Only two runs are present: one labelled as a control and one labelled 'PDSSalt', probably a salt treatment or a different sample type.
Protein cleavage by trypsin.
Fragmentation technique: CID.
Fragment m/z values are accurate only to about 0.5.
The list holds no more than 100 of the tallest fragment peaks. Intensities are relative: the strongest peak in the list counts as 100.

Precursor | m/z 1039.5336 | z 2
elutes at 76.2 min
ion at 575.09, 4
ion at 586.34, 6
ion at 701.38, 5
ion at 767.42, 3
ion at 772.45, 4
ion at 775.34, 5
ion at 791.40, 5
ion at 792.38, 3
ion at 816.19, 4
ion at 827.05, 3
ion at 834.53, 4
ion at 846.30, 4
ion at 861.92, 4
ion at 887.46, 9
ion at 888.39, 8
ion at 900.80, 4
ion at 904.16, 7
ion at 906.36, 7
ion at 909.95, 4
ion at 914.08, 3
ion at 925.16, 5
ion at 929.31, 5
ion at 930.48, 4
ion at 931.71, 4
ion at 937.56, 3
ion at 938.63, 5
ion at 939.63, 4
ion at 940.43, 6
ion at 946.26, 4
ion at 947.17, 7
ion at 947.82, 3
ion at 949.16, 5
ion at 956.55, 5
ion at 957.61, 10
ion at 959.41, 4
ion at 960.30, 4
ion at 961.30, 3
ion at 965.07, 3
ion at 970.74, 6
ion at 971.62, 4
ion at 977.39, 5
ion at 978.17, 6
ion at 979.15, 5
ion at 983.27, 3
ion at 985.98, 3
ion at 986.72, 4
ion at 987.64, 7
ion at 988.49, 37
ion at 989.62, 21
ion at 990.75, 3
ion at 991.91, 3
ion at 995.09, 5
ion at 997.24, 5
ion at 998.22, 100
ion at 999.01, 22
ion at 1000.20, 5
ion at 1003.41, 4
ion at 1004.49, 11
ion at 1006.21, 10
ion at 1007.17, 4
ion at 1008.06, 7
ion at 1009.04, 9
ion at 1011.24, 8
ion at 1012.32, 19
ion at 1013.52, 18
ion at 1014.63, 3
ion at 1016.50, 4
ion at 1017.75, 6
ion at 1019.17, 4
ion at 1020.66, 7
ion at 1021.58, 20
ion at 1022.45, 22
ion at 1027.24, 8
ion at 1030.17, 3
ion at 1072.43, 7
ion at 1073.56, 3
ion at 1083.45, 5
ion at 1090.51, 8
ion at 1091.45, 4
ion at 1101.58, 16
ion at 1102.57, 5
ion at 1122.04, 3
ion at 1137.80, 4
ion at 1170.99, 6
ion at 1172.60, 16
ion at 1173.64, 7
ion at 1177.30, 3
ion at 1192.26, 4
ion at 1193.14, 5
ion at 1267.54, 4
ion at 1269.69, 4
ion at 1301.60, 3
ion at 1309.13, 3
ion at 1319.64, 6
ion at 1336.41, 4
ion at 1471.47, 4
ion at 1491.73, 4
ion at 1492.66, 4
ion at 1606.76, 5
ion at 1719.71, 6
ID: ALSLSDGDFAITDAN(+0.98)GAVVLK
Probability correct: 0.98
Mods: deamidation on N15; Calculated monoisotopic mass: 2077.0579 Da; Precursor mass error: -2.5 ppm; Matched intensity: 26%; Bond coverage: 12 of 20; Observed mass: 2077.053 Da; Order not fixed by the main ion series: L2-S5, G7-D8, G16-V18, V19-K21
Fragment assignments:
988.49: y(10)
989.62: y(10) M+1
1101.58: y(11)
1172.60: y(12)
1004.49: y(20) 2+
887.46: y(9)
1090.51: b(11)
1072.43: b(11)-H2O
906.36: b(9)
1719.71: b(18)
586.34: y(6)
1319.64: y(13)
1606.76: y(16)
977.39: b(10)
1102.57: y(11) M+1
701.38: y(7)
1491.73: y(15)
1091.45: b(11) M+1
959.41: b(10)-H2O
772.45: y(8)
1492.66: b(15)
1073.56: b(11)-H2O M+1